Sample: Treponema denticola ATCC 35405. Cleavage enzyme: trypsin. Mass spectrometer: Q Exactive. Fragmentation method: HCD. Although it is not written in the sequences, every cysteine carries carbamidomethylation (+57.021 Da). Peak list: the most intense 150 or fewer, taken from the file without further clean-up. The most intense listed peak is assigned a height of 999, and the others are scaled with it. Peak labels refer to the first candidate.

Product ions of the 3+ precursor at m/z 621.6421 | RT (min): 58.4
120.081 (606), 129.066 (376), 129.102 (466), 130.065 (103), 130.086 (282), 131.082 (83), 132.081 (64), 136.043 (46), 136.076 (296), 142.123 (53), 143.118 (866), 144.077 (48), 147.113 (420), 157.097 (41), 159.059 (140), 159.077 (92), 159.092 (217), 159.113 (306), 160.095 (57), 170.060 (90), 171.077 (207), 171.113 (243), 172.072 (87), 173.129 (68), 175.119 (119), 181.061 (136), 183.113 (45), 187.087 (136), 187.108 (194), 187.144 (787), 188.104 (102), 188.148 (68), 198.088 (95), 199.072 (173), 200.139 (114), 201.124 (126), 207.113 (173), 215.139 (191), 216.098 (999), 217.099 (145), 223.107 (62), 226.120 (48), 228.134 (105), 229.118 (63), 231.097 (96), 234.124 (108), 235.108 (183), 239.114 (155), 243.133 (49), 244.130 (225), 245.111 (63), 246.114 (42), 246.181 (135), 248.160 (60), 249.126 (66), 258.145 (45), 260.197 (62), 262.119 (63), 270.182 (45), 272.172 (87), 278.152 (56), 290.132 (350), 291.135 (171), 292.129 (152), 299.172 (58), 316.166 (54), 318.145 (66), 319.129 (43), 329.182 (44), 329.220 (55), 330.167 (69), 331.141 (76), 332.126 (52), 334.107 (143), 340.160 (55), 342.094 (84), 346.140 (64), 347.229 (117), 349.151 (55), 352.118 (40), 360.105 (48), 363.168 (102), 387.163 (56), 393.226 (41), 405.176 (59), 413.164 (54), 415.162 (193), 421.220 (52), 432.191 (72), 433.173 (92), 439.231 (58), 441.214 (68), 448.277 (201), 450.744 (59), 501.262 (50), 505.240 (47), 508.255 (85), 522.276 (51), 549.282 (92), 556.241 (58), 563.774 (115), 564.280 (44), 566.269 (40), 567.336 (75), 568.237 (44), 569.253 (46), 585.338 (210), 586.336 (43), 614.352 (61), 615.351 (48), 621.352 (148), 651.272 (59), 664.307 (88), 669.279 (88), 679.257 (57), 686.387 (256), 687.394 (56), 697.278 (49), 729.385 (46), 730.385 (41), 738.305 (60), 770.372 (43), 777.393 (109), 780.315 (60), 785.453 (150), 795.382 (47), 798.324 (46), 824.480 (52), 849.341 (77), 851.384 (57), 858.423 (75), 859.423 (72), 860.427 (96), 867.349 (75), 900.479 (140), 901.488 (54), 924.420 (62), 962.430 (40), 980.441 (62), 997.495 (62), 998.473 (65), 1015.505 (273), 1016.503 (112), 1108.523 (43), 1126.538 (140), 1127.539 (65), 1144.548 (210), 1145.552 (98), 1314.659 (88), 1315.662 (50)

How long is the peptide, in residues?
17 residues.

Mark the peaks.
* 147.113 = y1 +K
* 260.197 = y2 +I
* 347.229 = y3 +S
* 448.277 = y4 +T
* 585.338 = y5 +H
* 686.387 = y6 +T
* 785.453 = y7 +V
* 393.226 = y7^2
* 900.479 = y8 +D
* 450.744 = y8^2
* 1015.505 = y9 +D
* 508.255 = y9^2
* 1144.548 = y10 +E
* 1314.659 = y12 +GI
* 216.098 = b2 +TN
* 363.168 = b3 +F
* 129.102 = y1-18
* 130.086 = y1-17
* 329.220 = y3-18
* 997.495 = y9-18
* 998.473 = y9-17
* 1126.538 = y10-18
* 563.774 = y10-18^2
* 198.088 = b2-18
* 199.072 = b2-17
* 346.140 = b3-17
* 432.191 = b4-18
* 433.173 = b4-17
* 188.104 = a2
* 226.120 = internal SVG-18
* 244.130 = internal SVG
* 270.182 = internal VGI
* 331.141 = internal NFS-18
* 340.160 = internal THT
* 342.094 = internal EDD-18
* 349.151 = internal NFS
* 360.105 = internal EDD
* 439.231 = internal VTHT
* 120.081 = imm F
* 217.099 = b2 iso1
* 564.280 = y10-18^2 iso1
* 586.336 = y5 iso1
* 687.394 = y6 iso1
* 901.488 = y8 iso1
* 1016.503 = y9 iso1
* 1127.539 = y10-18 iso1
* 1145.552 = y10 iso1
* 1315.662 = y12 iso1

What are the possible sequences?
TNFSVGIEDDVTHTSIK
Est. probability: 0.99
Alternatives: none close

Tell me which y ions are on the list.
y1, y2, y3, y4, y5, y6, y7, y8, y9, y10 and y12.

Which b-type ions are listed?
b2 and b3.

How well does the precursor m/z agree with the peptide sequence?
The expected m/z is 621.6425, making the error -0.7 ppm.

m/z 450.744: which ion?
m/z: 450.744 | Ion: y8^2 | Description: the last 8 residues (DVTHTSIK), charge 2+